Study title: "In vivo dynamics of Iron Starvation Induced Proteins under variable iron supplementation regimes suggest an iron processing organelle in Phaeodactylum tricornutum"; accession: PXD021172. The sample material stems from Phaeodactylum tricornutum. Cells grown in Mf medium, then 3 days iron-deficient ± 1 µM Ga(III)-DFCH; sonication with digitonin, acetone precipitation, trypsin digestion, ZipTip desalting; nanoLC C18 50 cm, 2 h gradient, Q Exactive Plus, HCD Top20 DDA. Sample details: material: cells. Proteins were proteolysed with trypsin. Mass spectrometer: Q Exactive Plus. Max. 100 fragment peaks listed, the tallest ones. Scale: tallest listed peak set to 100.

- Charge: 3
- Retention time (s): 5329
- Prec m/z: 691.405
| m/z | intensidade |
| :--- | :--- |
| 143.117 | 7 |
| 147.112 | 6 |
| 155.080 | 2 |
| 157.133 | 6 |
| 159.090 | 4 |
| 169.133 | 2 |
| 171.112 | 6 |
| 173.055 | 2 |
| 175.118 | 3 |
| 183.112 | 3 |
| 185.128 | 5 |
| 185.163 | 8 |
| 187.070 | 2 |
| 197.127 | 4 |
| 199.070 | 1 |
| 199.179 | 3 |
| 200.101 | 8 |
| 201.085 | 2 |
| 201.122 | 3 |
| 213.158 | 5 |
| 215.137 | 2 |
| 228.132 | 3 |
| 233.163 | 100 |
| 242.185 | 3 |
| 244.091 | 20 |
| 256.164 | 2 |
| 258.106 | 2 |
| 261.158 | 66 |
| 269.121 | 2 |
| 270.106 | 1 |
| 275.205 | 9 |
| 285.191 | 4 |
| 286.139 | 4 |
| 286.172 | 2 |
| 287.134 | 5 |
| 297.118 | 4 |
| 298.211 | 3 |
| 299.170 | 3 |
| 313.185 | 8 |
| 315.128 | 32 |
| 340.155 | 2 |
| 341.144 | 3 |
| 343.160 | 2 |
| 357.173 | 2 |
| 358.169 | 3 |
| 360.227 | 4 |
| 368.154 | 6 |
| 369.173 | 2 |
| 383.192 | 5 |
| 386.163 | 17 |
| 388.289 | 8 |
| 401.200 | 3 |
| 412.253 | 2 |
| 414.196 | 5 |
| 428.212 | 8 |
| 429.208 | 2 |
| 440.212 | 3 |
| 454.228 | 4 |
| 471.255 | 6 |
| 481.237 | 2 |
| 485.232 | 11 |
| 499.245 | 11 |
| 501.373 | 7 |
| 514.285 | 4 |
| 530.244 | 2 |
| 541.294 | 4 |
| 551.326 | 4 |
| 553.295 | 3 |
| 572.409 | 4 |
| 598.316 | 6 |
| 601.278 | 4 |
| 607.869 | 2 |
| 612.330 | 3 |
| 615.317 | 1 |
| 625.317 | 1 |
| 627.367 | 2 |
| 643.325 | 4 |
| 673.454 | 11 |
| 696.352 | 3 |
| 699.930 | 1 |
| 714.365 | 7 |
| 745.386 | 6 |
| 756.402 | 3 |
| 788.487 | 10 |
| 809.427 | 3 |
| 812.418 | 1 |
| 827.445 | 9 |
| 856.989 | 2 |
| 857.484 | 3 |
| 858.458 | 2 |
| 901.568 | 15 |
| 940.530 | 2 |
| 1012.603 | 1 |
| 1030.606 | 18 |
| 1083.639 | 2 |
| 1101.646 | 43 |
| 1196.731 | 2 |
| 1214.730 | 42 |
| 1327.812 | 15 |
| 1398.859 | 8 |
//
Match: FLVADGAAILAELDTALLKK (99%)
PTMs: none
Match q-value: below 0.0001
Taxon: Phaeodactylum tricornutum
Interpreted peaks:
  233.163 a2
  261.158 b2
  1101.646 y10
  1214.730 y11
  315.128 ADGA internal
  244.091 ADG internal
  1030.606 y9
  1327.812 y12
  901.568 y8
  673.454 y6
  788.487 y7
  275.205 y2
  200.101 GAA internal
  1398.859 y13
  313.185 GAAI internal
  388.289 y3
  185.163 LV-CO internal
  143.117 VA-CO internal
  501.373 y4
  171.112 VA internal
  745.386 b8
  157.133 AI-CO internal
  147.112 y1
  213.158 LV internal
  185.128 AI internal
  360.227 b3
  572.409 y5
  551.326 y10^2
  286.139 VAD internal
  298.211 AIL internal
  242.185 LK internal
  857.484 y17^2+i
  401.200 LDTA internal
  173.055 DG internal
  607.869 y11^2
  201.085 AE internal
  256.164 AAI internal
  286.172 TAL internal
  1083.639 y10-H2O
  858.458 b9
  187.070 AD internal
  343.160 VADG internal
  856.989 y17^2
  1196.731 y11-H2O
  1012.603 y9-H2O
  699.930 y13^2